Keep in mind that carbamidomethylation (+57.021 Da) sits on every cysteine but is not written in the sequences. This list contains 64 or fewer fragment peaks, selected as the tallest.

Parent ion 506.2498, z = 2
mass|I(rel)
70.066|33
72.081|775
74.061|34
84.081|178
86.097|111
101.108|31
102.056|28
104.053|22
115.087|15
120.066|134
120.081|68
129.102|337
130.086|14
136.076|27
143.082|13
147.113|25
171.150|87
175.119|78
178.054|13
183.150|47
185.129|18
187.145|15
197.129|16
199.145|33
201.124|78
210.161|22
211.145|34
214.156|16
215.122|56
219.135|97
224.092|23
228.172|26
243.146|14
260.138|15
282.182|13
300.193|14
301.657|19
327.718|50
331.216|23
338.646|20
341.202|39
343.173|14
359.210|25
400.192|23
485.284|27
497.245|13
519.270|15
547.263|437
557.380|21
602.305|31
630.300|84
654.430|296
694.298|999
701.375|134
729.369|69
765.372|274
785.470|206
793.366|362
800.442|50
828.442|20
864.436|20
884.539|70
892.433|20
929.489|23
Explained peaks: 120.066: y(1) | 219.135: y(2) | 343.173: b(3) | 400.192: b(4) | 547.263: b(5) | 694.298: b(6) | 793.366: b(7) | 892.433: b(8) | 102.056: y(1)-H2O | 201.124: y(2)-H2O | 300.193: y(3)-H2O | 630.300: b(6)-CH4SO | 338.646: b(6)-H2O^2 | 729.369: b(7)-CH4SO | 828.442: b(8)-CH4SO | 519.270: a(5) | 765.372: a(7) | 864.436: a(8) | 497.245: precursor-H2O^2 | 171.150: int(VV-CO) | 199.145: int(VV) | 72.081: immonium V | 74.061: immonium T | 104.053: immonium M | 120.081: immonium F
Leading candidate: RGEGFM[Oxidation]VVT
Estimated confidence: very high, 99%
Not ruled out: none found
PTMs: oxidation on M6; Molecular formula: C43H70N12O14S; Calculated mass: 1010.4855 Da; Error: -0.5 ppm; Explained intensity: 63%; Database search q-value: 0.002; From protein: Plasma membrane ATPase 1 (PMA1, P05030); Protein positions: 253-261; Peptide ends: one end was not made by the enzyme; Stretches of unproven order: R1-E3

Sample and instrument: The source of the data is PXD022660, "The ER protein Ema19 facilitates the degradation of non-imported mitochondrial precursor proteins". Species listed for the study: Chlamydomonas reinhardtii and Saccharomyces cerevisiae. The sample: material: cell lysate; medium: full medium with 2% glucose; extract: GFP-Trap co-immunoprecipitation, on-bead tryptic digest. The protease here was trypsin. Acquired on Q Exactive HF. Charge deconvolution was applied to those fragments whose charge was readable.